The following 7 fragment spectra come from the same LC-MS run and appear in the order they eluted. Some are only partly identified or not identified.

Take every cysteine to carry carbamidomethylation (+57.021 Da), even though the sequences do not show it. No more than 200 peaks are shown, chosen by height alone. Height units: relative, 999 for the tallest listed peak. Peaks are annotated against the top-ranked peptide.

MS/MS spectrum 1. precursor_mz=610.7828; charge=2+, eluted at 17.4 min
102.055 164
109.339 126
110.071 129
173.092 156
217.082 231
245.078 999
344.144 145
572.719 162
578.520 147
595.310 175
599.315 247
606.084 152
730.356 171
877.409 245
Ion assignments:
b2 245.078
y6 877.409
a2 217.082
Imm-E 102.055
b3 344.144
Top candidate: DEVAEK[GG]CQK - 0.75; or DEVAEKCQK[GG] - 0.15

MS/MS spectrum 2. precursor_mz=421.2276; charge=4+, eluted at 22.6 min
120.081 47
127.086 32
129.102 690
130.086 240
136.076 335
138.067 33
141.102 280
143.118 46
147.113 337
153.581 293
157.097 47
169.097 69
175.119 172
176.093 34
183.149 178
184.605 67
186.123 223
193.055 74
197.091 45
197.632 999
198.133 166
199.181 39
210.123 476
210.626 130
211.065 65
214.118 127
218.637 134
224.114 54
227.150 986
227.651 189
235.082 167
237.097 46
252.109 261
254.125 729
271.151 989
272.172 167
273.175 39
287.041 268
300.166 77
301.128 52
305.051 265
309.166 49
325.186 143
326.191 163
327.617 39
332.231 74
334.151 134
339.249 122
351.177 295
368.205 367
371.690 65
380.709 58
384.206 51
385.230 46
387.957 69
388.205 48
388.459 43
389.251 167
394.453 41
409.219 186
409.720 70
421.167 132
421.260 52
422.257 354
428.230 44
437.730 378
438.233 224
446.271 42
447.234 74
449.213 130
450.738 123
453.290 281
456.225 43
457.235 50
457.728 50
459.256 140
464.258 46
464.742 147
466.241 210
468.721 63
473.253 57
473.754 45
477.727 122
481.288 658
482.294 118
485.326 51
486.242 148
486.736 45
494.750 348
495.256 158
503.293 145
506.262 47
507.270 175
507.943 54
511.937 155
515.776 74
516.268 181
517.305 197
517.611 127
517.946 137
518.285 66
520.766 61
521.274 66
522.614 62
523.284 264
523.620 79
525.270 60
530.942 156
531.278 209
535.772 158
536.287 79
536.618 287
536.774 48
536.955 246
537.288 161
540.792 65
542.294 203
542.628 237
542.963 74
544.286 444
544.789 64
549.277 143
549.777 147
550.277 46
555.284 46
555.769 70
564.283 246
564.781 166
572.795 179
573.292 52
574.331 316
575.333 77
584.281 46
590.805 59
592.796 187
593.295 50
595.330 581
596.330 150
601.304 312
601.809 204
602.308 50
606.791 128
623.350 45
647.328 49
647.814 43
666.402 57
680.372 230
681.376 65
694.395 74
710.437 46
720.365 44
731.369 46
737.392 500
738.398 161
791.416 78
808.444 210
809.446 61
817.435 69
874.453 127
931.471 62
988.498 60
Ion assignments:
b2 271.151
b2-NH3 254.125
y1-H2O 129.102
b4 481.288
b5 595.330
y5 737.392
y8^2+ 544.286
y6^2+ 437.730
b3 368.205
y7^2+ 494.750
y1 147.113
Imm-Y 136.076
y4 574.331
y9^2+ 601.304
b3-NH3 351.177
a4 453.290
y12^3+ 523.284
internal NH 252.109
y1-NH3 130.086
y6^2+ isotope 438.233
internal NV-CO 186.123
b7 808.444
y9^2+ isotope 601.809
y9-NH3^2+ 592.796
y2 389.251
y5 isotope 738.398
y7^2+ isotope 495.256
y8-NH3^2+ 535.772
b5 isotope 596.330
y7-NH3^2+ 486.242
b8-NH3^2+ 464.742
y3 503.293
internal PIN 325.186
internal NV 214.118
y6 874.453
b4 isotope 482.294
y12^3+ isotope 523.620
b7-NH3 791.416
y4 isotope 575.333
b6 694.395
b3^2+ 184.605
y8^2+ isotope 544.789
b7 isotope 809.446
y7 988.498
b8^2+ 473.253
a6 666.402
internal NH-CO 224.114
internal HY 301.128
y9-NH3^2+ isotope 593.295
y9^2+ 2nd isotope 602.308
b11^2+ 647.328
b4-NH3 464.258
b8^2+ isotope 473.754
y5-NH3 720.365
b3-NH3^2+ 176.093
Top candidate: NRPINVNHYANK[GG]K - 0.99
Mods: a diglycine remnant of ubiquitin on K12; Molecular formula: C72H116N26O21; Cleavages seen: 12 of 12

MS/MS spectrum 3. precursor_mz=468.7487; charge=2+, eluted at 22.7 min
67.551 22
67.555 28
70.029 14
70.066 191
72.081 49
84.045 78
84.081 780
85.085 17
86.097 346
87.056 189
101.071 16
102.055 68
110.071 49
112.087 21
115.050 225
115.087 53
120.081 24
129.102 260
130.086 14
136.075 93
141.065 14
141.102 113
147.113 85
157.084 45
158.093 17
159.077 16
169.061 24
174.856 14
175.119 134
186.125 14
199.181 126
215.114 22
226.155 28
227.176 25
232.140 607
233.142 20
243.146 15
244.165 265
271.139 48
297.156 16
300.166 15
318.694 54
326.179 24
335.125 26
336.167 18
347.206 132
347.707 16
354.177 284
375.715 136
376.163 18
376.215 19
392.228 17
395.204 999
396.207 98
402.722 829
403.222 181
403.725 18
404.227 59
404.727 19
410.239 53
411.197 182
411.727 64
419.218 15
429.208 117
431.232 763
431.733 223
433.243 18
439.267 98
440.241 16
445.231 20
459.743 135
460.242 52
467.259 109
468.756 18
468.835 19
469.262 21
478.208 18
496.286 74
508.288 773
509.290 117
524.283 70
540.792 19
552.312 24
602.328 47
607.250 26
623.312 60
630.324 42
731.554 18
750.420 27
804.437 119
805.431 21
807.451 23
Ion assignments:
y3 395.204
y4 508.288
y2 232.140
Imm-L/I 86.097
b3-H2O 411.197
y5^2+ 375.715
p-H2O^2+ 459.743
y1 175.119
y4 isotope 509.290
b3 429.208
y3 isotope 396.207
Imm-Y 136.075
Imm-E-H2O 84.045
b4-H2O 524.283
a1 102.055
p-H2O^2+ isotope 460.242
y5 750.420
b2-H2O 169.061
y6 807.451
y2-NH3 215.114
Imm-R-NH3 112.087
y2 isotope 233.142
y5^2+ isotope 376.215
y1-NH3 158.093
a2 159.077
Top candidate: EGK[GG]LYGR - 0.99
Mods: a diglycine remnant of ubiquitin on K3; Molecular formula: C40H65N13O13; Cleavages seen: 6 of 6

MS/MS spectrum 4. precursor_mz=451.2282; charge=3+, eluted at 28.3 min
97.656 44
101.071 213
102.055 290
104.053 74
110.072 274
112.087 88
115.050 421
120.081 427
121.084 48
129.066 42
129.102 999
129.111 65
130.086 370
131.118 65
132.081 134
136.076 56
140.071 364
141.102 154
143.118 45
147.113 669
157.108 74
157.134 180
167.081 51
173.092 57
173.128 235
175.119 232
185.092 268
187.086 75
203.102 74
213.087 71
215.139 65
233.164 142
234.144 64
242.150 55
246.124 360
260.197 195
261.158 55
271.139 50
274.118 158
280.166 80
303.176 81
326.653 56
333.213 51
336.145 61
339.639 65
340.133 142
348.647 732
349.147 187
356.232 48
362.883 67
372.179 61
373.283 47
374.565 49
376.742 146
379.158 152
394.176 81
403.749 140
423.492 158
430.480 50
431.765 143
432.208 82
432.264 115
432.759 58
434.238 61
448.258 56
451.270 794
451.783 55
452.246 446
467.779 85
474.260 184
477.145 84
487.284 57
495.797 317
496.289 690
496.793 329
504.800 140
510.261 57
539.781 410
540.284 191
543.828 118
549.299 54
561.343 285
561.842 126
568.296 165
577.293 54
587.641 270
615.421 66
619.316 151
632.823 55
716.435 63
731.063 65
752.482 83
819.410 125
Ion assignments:
y1-H2O 129.102
y1 147.113
y8^2+ 539.781
y1-NH3 130.086
a2 246.124
Imm-E 102.055
y8^2+ isotope 540.284
y7^2+ 474.260
b2 274.118
Imm-M 104.053
y2 234.144
y9^2+ 632.823
y3 333.213
Top candidate: SWMKDEK[GG]VSK - 0.95
Mods: a diglycine remnant of ubiquitin on K7; Molecular formula: C58H94N16O19S; Cleavages seen: 6 of 9

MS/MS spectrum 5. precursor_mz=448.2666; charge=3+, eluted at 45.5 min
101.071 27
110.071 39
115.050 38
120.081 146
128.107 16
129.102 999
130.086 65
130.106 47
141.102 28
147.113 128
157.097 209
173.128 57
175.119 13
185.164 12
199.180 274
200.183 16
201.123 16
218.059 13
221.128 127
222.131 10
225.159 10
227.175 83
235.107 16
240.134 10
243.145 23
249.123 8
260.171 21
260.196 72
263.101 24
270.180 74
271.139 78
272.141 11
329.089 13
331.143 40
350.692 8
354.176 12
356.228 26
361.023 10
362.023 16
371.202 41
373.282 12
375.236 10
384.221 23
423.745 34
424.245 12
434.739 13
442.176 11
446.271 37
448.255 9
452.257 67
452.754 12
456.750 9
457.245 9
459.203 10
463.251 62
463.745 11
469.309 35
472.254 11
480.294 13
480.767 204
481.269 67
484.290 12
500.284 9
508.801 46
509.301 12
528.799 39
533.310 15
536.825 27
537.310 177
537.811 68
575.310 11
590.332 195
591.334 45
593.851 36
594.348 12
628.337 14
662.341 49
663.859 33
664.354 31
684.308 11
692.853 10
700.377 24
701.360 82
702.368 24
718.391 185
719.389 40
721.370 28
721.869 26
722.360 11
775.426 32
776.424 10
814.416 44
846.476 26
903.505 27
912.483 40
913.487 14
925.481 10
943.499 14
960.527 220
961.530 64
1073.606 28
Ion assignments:
a2 129.102
internal II-CO 199.180
y7 960.527
b2 157.097
y7^2+ 480.767
y5 590.332
y6 718.391
y8^2+ 537.310
y1 147.113
internal II 227.175
y6-NH3 701.360
b3 270.180
y2 260.196
y8^2+ isotope 537.811
y7^2+ isotope 481.269
y1-NH3 130.086
y7 isotope 961.530
a2 isotope 130.106
y5 isotope 591.334
internal K[GG]Q 371.202
y6 isotope 719.389
internal GCL 331.143
y8-NH3^2+ 528.799
y9^2+ 593.851
internal IIK[GG] 469.309
y8 1073.606
Imm-Q 101.071
internal IK[GG] 356.228
y6-NH3 isotope 702.368
internal II-CO isotope 200.183
y4 533.310
y7-NH3 943.499
internal GC 218.059
y3 373.282
y9^2+ isotope 594.348
internal IK[GG]Q 484.290
y7-NH3^2+ 472.254
internal QGCL 459.203
Top candidate: GVIIK[GG]QGCLLK - 0.99
Mods: a diglycine remnant of ubiquitin on K5; Molecular formula: C59H107N17O16S; Cleavages seen: 9 of 10

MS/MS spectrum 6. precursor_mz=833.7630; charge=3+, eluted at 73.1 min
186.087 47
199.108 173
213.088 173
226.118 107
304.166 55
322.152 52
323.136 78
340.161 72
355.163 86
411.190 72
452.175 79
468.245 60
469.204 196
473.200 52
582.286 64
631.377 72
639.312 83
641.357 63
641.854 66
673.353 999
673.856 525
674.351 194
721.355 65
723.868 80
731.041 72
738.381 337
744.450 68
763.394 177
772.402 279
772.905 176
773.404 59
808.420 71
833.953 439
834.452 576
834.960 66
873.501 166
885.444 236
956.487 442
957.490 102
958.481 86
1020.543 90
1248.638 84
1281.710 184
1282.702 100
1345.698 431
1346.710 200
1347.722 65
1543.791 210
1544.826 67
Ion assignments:
y10^2+ 673.353
y10^2+ isotope 673.856
b9 956.487
y10 1345.698
b7 738.381
y12^2+ 772.402
b8 885.444
y12 1543.791
y10 isotope 1346.710
b4 469.204
y10^2+ 2nd isotope 674.351
y12-H2O^2+ 763.394
y12^2+ isotope 772.905
internal PT 199.108
internal PD 213.088
y6 873.501
internal PQ 226.118
b9 isotope 957.490
y7 1020.543
internal PQE 355.163
y9 1248.638
b6 639.312
y11^2+ 723.868
b4-NH3 452.175
b3-NH3 323.136
b3 340.161
y4 631.377
y5 744.450
y10-CH4SO^2+ isotope 641.854
y10 2nd isotope 1347.722
b7-NH3 721.355
b5 582.286
y10-CH4SO^2+ 641.357
internal PQEL 468.245
y12^2+ 2nd isotope 773.404
internal GVF 304.166
b3-H2O 322.152
Top candidate: NPQELGVFAPTPDLM[Oxidation]ELEK[GG]IK - 0.99
Mods: oxidation on M15 and a diglycine remnant of ubiquitin on K19; Molecular formula: C111H179N27O36S; Cleavages seen: 14 of 20

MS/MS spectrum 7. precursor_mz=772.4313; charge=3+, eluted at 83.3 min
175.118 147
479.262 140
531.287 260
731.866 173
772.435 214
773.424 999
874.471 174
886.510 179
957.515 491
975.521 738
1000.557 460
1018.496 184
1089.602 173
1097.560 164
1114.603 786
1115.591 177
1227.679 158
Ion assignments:
y8 1114.603
b10 975.521
b10-H2O 957.515
y7 1000.557
y4 531.287
p^3+ 772.435
y6 886.510
b9 874.471
y8-NH3 1097.560
y9 1227.679
y1 175.118
b10-H2O^2+ 479.262
Top candidate: AIGPHDVLATLLNNLK[GG]VQER - 0.90
Mods: a diglycine remnant of ubiquitin on K16; Molecular formula: C101H171N31O31; Cleavages seen: 8 of 19

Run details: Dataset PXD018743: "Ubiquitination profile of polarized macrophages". The biological source of the sample is Mus musculus. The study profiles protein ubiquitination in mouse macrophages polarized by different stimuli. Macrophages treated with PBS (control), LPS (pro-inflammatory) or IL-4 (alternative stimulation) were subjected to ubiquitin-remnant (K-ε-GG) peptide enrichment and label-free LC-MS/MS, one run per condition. Recorded for this sample: material: macrophages; treatment: interleukin-4; extract: K-ε-GG ubiquitin remnant peptide enrichment. The sample was digested using trypsin. Setup: Q Exactive, HCD.